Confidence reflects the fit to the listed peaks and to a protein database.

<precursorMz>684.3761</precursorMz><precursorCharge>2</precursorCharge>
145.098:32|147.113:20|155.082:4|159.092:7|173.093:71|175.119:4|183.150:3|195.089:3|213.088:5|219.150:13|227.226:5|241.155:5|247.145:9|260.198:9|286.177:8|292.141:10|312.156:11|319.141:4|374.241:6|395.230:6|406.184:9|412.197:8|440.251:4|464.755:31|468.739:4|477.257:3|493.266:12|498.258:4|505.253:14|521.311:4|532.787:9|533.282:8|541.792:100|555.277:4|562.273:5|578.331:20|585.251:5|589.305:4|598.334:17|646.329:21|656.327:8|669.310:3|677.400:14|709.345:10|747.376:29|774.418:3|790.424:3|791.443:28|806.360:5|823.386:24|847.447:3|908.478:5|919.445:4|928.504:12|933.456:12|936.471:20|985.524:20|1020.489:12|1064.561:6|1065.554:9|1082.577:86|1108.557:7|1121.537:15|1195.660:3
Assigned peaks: y1 +K (147.113); y2 +I (260.198); y3 +N (374.241); y4 +F (521.311); y5 +G (578.331); y6 +V (677.400); y7 +N (791.443); y8 +H (928.504); y8^2 (464.755); y9 +G (985.524); y9^2 (493.266); y10 +P (1082.577); y10^2 (541.792); y11 +L (1195.660); y11^2 (598.334); b2 +TA (173.093); b3 +L (286.177); b5 +PG (440.251); b8 +HNV (790.424); b9 +G (847.447); b11 +FN (1108.557); y7-17 (774.418); y10-17 (1065.554); y10-17^2 (533.282); b2-18 (155.082); a2 (145.098); internal-GH (195.089); internal-PGH (292.141); internal-GFN (319.141); internal-PGHN (406.184); internal-PGHNV (505.253); internal-PGHNVG (562.273)
Suggested sequence: TALPGHNVGFNIK (prob. 0.99)
Modifications: none | Calculated mass: 1366.7357 Da | Bonds covered: 11 of 12 | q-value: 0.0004 | Taxon: Danio rerio | Observed mass: 1366.738 Da | Specificity: one end was not made by the enzyme | Residues whose order the peaks leave open: T1-A2

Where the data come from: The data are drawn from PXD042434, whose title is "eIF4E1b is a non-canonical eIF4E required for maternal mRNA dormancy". Sample: Danio rerio. Proteins were proteolysed with trypsin. Spectra were acquired by HCD fragmentation.